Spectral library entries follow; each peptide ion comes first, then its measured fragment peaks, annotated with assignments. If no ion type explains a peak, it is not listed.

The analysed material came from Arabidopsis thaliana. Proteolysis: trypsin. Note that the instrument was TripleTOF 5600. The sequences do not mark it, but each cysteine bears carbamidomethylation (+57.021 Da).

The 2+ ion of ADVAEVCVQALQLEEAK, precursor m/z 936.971
1288.665:100 [y11] 486.221:37 [b5] 286.141:34 [b3] 1128.631:33 [y10] 1029.569:32 [y9]
901.501:21 [y8] 347.187:21 [y3] 745.318:20 [b7] 830.466:19 [y7] 476.228:18 [y4]
357.176:16 [b4] 458.224:16 [y4-H2O] 589.310:13 [y5] 1043.476:10 [b10] 1387.746:10 [y12]
813.426:8 [y7-NH3] 1270.629:5 [y11-H2O]
ID confidence: high

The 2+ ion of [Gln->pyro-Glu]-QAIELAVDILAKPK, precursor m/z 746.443
1491.881:100 [parent] 425.204:62 [b4] 954.598:52 [y9] 883.560:49 [y8] 296.163:45 [b3]
609.325:30 [b6] 268.170:20 [a3] 669.467:16 [y6]
ID confidence: high

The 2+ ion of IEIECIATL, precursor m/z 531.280
243.136:100 [b2] 645.295:69 [b5] 485.257:69 [b4] 233.149:61 [y2] 758.376:59 [b6]
403.165:57 [internal-IEC] 286.177:29 [y3-H2O] 801.427:16 [y7-H2O]
ID confidence: high